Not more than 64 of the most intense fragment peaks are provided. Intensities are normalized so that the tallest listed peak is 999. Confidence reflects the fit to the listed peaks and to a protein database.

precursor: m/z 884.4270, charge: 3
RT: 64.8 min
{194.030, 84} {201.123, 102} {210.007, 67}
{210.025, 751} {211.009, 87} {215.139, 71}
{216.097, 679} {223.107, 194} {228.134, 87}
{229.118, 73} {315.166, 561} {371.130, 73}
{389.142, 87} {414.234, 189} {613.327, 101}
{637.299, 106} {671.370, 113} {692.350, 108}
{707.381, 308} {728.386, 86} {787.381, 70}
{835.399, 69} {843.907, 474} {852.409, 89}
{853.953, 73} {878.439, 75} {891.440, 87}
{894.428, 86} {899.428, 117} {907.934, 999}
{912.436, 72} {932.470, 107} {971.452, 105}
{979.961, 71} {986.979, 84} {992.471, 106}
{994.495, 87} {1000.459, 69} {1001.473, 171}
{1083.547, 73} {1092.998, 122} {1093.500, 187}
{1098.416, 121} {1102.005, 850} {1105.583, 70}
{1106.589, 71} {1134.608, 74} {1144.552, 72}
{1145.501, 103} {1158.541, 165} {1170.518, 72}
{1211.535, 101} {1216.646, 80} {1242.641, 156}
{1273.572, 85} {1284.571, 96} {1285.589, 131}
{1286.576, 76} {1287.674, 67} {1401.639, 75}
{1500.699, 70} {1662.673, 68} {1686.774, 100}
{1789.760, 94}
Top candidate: SQVVKEGYTIHGNTGDQWSDLLGF
Probability: 99%
Modifications: none | Calculated monoisotopic mass: 2650.2663 Da | Precursor mass error: -2.7 ppm | Matched intensity: 56% | Cleavages seen: 12 of 23 | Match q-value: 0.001 | Peptide ends: one end was not made by the enzyme
Fragment ions:
223.107,y2
216.097,b2
315.166,b3
414.234,b4
671.370,b6
728.386,b7
1105.583,b10
1242.641,b11
843.907,b16²⁺
907.934,b17²⁺
1102.005,b20²⁺
1158.541,b21²⁺
835.399,b16-NH3²⁺
899.428,b17-NH3²⁺
992.471,b18-NH3²⁺
1092.998,b20-H2O²⁺
1093.500,b20-NH3²⁺
201.123,int DL-CO
215.139,int TI
228.134,int QV
229.118,int DL
389.142,int WSD
1106.589,b10+i

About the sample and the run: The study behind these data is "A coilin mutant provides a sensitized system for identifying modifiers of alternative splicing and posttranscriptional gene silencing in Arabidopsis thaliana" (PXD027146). The biological source of the sample is Arabidopsis thaliana. Conditions of this sample: strain: Col-0; material: seedlings; time: 2 weeks old. Proteins were proteolysed with trypsin. The mass spectrometer used was Q Exactive, with HCD as the fragmentation method.